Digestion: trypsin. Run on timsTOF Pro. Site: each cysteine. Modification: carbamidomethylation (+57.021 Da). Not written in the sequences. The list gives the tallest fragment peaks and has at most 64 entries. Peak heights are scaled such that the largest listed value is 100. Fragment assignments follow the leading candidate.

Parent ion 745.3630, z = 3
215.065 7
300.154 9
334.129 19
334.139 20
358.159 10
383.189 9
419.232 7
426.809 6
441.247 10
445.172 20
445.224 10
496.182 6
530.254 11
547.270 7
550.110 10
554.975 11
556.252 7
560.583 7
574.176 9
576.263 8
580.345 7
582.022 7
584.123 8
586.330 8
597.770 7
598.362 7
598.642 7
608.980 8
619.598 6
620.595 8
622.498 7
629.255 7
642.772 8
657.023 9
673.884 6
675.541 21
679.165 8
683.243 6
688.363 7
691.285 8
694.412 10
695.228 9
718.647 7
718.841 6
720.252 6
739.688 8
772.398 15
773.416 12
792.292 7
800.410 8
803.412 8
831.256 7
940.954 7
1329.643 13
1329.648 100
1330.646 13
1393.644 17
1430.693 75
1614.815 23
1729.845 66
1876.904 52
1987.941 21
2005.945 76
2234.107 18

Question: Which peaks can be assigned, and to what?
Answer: internal DAI = 300.154, internal FDA = 334.139, b3 = 358.159, y3 = 441.247, b6 = 691.285, p-NH3+++ = 739.688, y13++ = 772.398, y6 = 803.412, y11 = 1329.648, y11 13C = 1330.646, y12 = 1430.693, y14 = 1614.815, y15 = 1729.845, y16 = 1876.904, y17-H2O = 1987.941, y17 = 2005.945

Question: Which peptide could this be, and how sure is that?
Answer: DIEFDAITPDEKGNTFFFK
Reliability: 99%

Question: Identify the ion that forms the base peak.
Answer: The ion y11 accounts for m/z 1329.648: the last 11 residues (PDEKGNTFFFK), charge 1+.

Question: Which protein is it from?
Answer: Hemopexin (hpxb, A0A8C1ZVV5, Cyprinus carpio), residues 53 to 71; it is shared, with other genes numbering 1.

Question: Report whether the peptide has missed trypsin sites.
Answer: The count is 1, after K12.